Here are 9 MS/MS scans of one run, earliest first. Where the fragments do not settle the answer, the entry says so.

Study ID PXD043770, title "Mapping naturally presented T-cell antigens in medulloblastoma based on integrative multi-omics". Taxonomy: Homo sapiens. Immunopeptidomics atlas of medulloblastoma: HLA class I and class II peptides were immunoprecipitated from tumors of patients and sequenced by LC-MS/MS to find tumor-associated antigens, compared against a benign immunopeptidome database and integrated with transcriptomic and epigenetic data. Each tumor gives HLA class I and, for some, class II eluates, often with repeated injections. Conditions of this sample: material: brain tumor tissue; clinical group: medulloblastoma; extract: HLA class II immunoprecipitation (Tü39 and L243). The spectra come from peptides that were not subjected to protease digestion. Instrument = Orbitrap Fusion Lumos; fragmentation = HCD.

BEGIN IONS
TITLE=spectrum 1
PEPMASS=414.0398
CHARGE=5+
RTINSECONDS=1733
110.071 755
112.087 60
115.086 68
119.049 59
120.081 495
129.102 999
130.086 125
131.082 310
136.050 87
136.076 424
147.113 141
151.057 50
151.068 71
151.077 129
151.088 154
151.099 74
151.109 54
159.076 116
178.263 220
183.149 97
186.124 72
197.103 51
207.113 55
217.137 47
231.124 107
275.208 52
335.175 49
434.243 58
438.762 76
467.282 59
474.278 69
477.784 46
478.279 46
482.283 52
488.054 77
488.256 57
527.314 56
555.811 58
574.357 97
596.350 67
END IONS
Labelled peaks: 147.11 y1 | 275.21 y2 | 574.36 y5 | 438.76 y8^2+ | 474.28 y9^2+ | 555.81 y10^2+ | 159.08 b2 | 129.10 y1-18 | 130.09 y1-17 | 131.08 a2 | 136.08 immonium Y
Sequence: SAPLKSKMIYASSKDAIKK 90%
PTMs: none; Chemical formula: C92H160N24O27S; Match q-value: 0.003; Order not fixed by the main ion series: S1-A2, P3-I9, S12-K14, D15-I17

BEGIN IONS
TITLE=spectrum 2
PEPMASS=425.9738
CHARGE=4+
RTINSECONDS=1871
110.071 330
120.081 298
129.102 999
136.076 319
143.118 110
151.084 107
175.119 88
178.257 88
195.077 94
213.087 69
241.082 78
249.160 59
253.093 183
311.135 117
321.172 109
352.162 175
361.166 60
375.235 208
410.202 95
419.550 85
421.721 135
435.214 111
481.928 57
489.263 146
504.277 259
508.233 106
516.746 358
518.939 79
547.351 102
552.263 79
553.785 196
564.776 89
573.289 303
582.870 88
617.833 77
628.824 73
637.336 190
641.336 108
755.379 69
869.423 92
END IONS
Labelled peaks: 375.24 y3 | 504.28 y4 | 641.34 y5 | 321.17 y5^2+ | 755.38 y6 | 869.42 y7 | 435.21 y7^2+ | 516.75 y8^2+ | 573.29 y9^2+ | 637.34 y10^2+ | 481.93 y12^3+ | 508.23 y8-17^2+ | 564.78 y9-17^2+ | 628.82 y10-17^2+ | 241.08 b2-17 | 311.14 b3-18 | 410.20 b4-18 | 421.72 prec-17^4+ | 110.07 immonium H | 136.08 immonium Y
Sequence: QEAVKLYNNHEIRS 99%
PTMs: none; Chemical formula: C73H117N23O24; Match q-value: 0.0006; Order not fixed by the main ion series: Q1-E2, A3-V4, I12-S14

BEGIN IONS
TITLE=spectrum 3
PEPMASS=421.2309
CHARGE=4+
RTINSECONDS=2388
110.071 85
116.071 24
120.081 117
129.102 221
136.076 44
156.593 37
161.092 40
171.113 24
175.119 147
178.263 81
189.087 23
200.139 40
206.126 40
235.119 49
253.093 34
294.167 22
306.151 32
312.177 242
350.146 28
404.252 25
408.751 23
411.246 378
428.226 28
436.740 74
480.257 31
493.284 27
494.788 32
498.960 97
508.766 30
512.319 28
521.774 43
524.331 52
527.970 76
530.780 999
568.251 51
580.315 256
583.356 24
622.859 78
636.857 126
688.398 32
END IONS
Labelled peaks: 404.25 y4 | 688.40 y7 | 408.75 y8^2+ | 568.25 b5 | 622.86 y12-17^2+ | 110.07 immonium H | 120.08 immonium F
Sequence: APHDFANIKANVKVAS 90%
PTMs: none; Chemical formula: C75H120N22O22; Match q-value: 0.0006; Order not fixed by the main ion series: A1-F5, A6-I8, A10-V12, K13-S16

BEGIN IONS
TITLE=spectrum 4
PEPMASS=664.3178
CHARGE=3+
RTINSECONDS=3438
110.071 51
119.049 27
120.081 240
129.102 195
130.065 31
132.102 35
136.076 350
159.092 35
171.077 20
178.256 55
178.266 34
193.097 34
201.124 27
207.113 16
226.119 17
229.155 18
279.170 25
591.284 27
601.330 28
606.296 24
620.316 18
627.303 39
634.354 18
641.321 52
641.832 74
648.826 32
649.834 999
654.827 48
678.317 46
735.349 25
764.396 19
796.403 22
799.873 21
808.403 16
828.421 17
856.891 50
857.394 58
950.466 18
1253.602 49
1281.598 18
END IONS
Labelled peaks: 132.10 y1 | 279.17 y2 | 601.33 b7 | 764.40 b8 | 950.47 b10 | 735.35 b14^2+ | 799.87 b15^2+ | 856.89 b16^2+ | 120.08 immonium F | 136.08 immonium Y | 857.39 b16^2+ M+1
Sequence: GTGGKSIYGEKFEDENFI 90%
PTMs: none; Chemical formula: C89H131N21O31; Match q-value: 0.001; Order not fixed by the main ion series: G1-I7, G9-E10, K11-D14

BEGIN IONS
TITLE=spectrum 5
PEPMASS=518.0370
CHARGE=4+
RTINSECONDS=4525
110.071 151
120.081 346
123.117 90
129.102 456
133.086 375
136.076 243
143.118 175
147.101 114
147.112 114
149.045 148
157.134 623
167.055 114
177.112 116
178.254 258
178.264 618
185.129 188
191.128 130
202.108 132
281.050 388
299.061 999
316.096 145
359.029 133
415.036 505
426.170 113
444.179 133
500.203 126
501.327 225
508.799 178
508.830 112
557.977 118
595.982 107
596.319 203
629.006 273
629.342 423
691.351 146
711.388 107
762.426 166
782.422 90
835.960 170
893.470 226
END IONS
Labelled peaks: 147.11 y1 | 711.39 y6 | 782.42 y7 | 762.43 y13^2+ | 835.96 y14^2+ | 893.47 y15^2+ | 595.98 y15^3+ | 629.01 y16^3+ | 185.13 b2 | 129.10 y1-18 | 157.13 a2 | 110.07 immonium H | 120.08 immonium F | 136.08 immonium Y | 596.32 y15^3+ M+1 | 629.34 y16^3+ M+1
Sequence: ALVDFSLKLYHAFSAMKK 90%
PTMs: none; Chemical formula: C98H153N23O24S; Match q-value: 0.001; Order not fixed by the main ion series: A1-L2, S6-H11, F13-K17

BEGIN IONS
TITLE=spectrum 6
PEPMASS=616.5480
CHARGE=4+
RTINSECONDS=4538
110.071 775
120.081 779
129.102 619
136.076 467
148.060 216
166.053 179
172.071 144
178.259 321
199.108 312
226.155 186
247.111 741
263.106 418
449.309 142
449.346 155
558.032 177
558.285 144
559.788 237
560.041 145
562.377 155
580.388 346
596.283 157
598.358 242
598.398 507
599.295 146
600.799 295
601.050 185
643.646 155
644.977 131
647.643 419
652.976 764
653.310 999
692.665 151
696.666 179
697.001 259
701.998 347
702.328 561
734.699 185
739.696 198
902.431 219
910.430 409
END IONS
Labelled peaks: 166.05 y1 | 263.11 y2 | 172.07 b2 | 902.43 b16^2+ | 647.64 b17^3+ | 696.67 b18^3+ | 199.11 y2-64 | 110.07 immonium H | 120.08 immonium F | 697.00 b18^3+ M+1
Sequence: GNPKSDEMNVKVLDFEHFLPM[Oxidation] 80%; else GNPKSDEM[Oxidation]NVKVLDFEHFLPM 10%

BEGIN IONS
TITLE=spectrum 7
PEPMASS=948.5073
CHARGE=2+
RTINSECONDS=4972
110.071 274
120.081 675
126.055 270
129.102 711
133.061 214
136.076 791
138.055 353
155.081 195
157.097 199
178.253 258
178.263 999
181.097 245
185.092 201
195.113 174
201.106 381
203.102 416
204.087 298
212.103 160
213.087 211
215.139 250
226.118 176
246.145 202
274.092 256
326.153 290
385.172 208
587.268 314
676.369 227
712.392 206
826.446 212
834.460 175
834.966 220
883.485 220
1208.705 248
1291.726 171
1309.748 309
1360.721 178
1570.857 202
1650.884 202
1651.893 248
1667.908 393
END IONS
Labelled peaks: 133.06 y1 | 246.15 y2 | 1360.72 y13 | 1570.86 y15 | 1667.91 y16 | 834.46 y16^2+ | 326.15 b3 | 201.11 a2 | 120.08 immonium F | 834.97 y16^2+ M+1
Sequence: MPPPLPTRVDFSLAGALN 90%
PTMs: none; Chemical formula: C86H138N22O24S; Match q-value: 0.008; Order not fixed by the main ion series: M1-P2, P4-L5, P6-A16

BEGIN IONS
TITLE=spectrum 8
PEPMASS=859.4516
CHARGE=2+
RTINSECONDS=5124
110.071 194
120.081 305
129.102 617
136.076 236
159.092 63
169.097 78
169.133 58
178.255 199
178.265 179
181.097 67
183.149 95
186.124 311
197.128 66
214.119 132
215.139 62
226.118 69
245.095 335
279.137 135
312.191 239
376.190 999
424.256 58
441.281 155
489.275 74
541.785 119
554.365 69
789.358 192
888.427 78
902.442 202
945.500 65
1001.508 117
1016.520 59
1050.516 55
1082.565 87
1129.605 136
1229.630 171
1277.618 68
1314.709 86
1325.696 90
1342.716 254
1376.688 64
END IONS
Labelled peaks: 279.14 y2 | 376.19 y3 | 489.28 y4 | 902.44 y7 | 1277.62 y10 | 1376.69 y11 | 214.12 b2 | 441.28 b4 | 554.37 b5 | 945.50 b8 | 1082.57 b9 | 541.79 b9^2+ | 1229.63 b10 | 1342.72 b11 | 215.14 y2-64 | 312.19 y3-64 | 424.26 b4-17 | 1325.70 b11-17 | 186.12 a2 | 245.10 int(PM[Oxidation]) | 110.07 immonium H | 120.08 immonium F
Sequence: NVKVLDFEHFLPM[Oxidation]L 99%
PTMs: oxidation on M13; Chemical formula: C81H124N18O21S; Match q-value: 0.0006; Order not fixed by the main ion series: N1-V2, D6-F7, M13-L14

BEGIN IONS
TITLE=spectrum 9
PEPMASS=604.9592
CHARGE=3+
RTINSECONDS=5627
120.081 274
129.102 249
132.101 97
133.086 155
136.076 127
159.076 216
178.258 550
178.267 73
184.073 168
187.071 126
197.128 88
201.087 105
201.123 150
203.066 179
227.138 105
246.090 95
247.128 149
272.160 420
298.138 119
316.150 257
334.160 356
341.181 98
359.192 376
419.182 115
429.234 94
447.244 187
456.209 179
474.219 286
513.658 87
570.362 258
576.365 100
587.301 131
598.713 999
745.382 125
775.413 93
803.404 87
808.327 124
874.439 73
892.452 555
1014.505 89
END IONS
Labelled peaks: 745.38 y7 | 892.45 y8 | 246.09 b2 | 808.33 b7 | 201.09 y2-18 | 874.44 y8-18 | 120.08 immonium F
Sequence: MNSFVNDIFERIAGEA 90%
PTMs: none; Chemical formula: C79H121N21O26S; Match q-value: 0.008; Order not fixed by the main ion series: M1-N2, S3-D7, E10-A16